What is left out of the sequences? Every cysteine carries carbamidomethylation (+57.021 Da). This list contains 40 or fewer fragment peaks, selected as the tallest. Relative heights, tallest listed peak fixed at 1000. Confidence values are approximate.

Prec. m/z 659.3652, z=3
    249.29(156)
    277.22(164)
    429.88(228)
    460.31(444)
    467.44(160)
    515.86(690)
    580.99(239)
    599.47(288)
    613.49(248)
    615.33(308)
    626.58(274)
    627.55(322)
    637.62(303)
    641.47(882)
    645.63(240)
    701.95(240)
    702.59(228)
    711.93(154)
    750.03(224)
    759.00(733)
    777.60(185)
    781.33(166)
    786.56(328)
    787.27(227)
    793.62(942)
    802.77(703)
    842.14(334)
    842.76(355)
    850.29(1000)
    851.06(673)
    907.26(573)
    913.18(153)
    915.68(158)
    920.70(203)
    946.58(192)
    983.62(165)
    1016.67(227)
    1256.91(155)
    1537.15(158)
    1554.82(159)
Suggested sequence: [+26.0157]-HLQLAIRGDEELDSLIK
Conf.: medium
Runners-up: nothing close
Peak labels:
a2 249.29
b2 277.22
b7++ 429.88
y4 460.31
b9++ 515.86
y11++ 637.62
b6 702.59
b13-H2O++ 750.03
b13++ 759.00
y14-H2O++ 777.60
y14++ 786.56
b14-H2O++ 793.62
b14++ 802.77
y15++ or b15-H2O++ 850.29
y16++ 907.26
b16++ or b8 915.68
y8 946.58
y14-NH3 1554.82

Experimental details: The biological source of the sample is Homo sapiens. Experimental condition: strain: MCF-7; material: cells; extract: immunoprecipitate, in-gel trypsin digest. The peptides result from digestion with trypsin. The fragment scans are low resolution (about ±0.5 m/z).